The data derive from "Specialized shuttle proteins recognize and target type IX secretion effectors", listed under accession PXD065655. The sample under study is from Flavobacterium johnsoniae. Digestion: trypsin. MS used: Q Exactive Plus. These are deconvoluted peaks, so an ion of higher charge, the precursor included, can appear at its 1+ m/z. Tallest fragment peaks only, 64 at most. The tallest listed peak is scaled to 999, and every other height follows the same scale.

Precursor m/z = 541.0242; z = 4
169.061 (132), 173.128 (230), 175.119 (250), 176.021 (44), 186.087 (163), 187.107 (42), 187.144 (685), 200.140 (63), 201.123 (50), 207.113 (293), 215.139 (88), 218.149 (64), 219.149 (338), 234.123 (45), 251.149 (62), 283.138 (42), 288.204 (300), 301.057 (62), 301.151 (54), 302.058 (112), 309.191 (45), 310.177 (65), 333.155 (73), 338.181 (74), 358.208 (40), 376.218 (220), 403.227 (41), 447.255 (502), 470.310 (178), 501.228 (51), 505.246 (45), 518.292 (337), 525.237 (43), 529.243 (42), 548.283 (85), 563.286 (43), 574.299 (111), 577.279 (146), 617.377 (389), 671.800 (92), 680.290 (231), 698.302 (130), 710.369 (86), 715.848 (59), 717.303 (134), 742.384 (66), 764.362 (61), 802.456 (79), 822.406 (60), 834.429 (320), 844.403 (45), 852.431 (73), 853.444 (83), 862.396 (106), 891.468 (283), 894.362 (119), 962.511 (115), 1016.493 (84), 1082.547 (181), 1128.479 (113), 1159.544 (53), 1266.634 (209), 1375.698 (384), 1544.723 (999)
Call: AGEKN[Deamidated]SEVSLHIYDVAAGTAK, very likely
Chemical formula: C93H149N25O34
Monoisotopic mass: 2160.0699 Da
Mass error: -1.0 ppm
Intensity explained: 33%
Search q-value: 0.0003
Protein: Dipeptidyl-peptidase-4 (SAMN05444388_101522, A0A1M5GQZ5)
Protein positions: 243-263
Taxon: Flavobacterium johnsoniae
Measured neutral mass: 2160.068 Da
Assignments: 200.140 -> y2-H2O, 201.123 -> y2-NH3, 218.149 -> y2, 301.151 -> internal AAGT, 309.191 -> y7 2+, 338.181 -> internal SLH, 358.208 -> y4-H2O, 376.218 -> y4, 447.255 -> y5, 501.228 -> b5, 518.292 -> y6, 529.243 -> internal HIYD, 577.279 -> b11 2+, 717.303 -> b7, 764.362 -> b14-NH3 2+, 822.406 -> b15 2+, 1016.493 -> b10, 1266.634 -> b12, 1544.723 -> b14